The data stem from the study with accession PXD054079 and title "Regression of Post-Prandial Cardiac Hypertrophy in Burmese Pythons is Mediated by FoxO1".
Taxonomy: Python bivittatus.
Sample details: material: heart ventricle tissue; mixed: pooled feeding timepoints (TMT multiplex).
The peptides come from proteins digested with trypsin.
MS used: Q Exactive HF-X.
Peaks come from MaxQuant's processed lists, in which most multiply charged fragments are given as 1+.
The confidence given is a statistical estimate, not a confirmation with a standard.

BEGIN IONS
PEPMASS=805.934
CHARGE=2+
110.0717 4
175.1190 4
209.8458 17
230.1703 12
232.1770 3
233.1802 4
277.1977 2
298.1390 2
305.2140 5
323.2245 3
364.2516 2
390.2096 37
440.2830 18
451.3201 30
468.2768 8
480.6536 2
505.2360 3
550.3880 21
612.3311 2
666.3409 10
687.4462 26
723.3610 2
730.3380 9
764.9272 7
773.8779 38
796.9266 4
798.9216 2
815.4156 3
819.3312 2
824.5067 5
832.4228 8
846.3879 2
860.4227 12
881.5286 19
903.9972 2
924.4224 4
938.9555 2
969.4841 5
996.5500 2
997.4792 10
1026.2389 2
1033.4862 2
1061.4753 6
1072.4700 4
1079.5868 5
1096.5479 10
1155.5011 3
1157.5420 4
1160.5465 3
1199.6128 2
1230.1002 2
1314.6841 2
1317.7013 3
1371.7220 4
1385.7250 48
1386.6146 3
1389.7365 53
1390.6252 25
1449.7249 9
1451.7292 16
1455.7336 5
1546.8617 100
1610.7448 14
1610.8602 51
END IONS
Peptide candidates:
#1 [+304.2071]-YM[+15.9949]DGHHVK[+304.2071], probability 99%
Mods: a TMTpro tag on the N-terminus, oxidation on M2 and a TMTpro tag on K8; Theoretical neutral mass: 1609.8532 Da; Backbone bonds with an ion: 7 of 7; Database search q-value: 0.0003
Annotated peaks: 451.32 = y1 +K[+304.2071], 550.39 = y2 +V, 687.45 = y3 +H, 824.51 = y4 +H, 881.53 = y5 +G, 996.55 = y6 +D, 468.28 = b1 +[+304.2071]-Y, 730.34 = b3 +M[+15.9949]D, 924.42 = b5 +GH, 1061.48 = b6 +H, 1160.55 = b7 +V, 1079.59 = y7-CH4SO, 666.34 = b3-CH4SO, 723.36 = b4-CH4SO, 860.42 = b5-CH4SO, 997.48 = b6-CH4SO, 1096.55 = b7-CH4SO, 440.28 = a1, 1033.49 = a6, 796.93 = parent-H2O 2+, 1610.86 = parent, 110.07 = imm. H, 305.21 = cleaved tag